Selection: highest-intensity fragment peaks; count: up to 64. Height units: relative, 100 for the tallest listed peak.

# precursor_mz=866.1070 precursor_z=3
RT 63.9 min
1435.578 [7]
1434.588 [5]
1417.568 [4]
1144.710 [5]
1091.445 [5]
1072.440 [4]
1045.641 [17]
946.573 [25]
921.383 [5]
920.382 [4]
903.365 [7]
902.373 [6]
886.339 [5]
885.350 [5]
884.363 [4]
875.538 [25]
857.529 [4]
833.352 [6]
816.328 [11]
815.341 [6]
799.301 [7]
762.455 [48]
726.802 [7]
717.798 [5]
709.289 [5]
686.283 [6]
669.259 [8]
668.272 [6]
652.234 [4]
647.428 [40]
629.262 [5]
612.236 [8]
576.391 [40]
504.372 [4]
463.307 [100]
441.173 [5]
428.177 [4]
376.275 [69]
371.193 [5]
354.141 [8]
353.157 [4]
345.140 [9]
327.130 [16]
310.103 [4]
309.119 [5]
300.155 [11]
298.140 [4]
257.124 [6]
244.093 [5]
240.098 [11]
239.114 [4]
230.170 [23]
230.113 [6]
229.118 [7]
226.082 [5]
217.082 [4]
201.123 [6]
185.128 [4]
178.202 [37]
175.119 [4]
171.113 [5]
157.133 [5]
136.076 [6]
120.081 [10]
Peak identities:
* 463.307 = y2+
* 376.275 = y1+
* 762.455 = y5+
* 576.391 = y3+
* 647.428 = y4+
* 875.538 = y6+
* 946.573 = y7+
* 230.170 = intact tag
* 1045.641 = y8+
* 327.130 = internal TQD-H2O
* 816.328 = b8-NH3+
* 300.155 = internal ALD
* 240.098 = b2-NH3+
* 120.081 = imm. F
* 345.140 = internal TQD
* 612.236 = b6-NH3+
* 354.141 = b3-NH3+
* 669.259 = b7-NH3+
* 229.118 = internal LD
* 1435.578 = b14-NH3+
* 903.365 = b9-NH3+
* 833.352 = b8+
* 230.113 = internal TQ
* 815.341 = b8-H2O+
* 257.124 = b2+
* 668.272 = b7-H2O+
* 201.123 = internal TV
* 902.373 = b9-H2O+
* 686.283 = b7+
* 244.093 = internal QD
* 157.133 = internal AL-CO
* 171.113 = internal VA
* 441.173 = b4-NH3+
* 1091.445 = b11-NH3+
* 371.193 = internal ALDA
* 629.262 = b6+
* 1434.588 = b14-H2O+
* 1144.710 = y9+
* 185.128 = internal AL
* 920.382 = b9+
* 353.157 = b3-H2O+
* 217.082 = internal DT
* 857.529 = y6-H2O+
* 239.114 = b2-H2O+
Potential peptides:
#1 QQNSNGGFSSTQDTVVALDALSK(tmt), 99%
Modified residues: a TMT 6/10/11-plex tag on K23
Elemental formula: C106[13C]4H179N30[15N]O41
Intensity explained: 83%
Bond coverage: 14 of 22
Order not fixed by the main ion series: N3-G6, S10-T14

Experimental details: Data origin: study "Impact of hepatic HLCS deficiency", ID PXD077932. Organism(s): Mus musculus. Cleavage enzyme: trypsin. Instrument and fragmentation method: Orbitrap Fusion Lumos, HCD.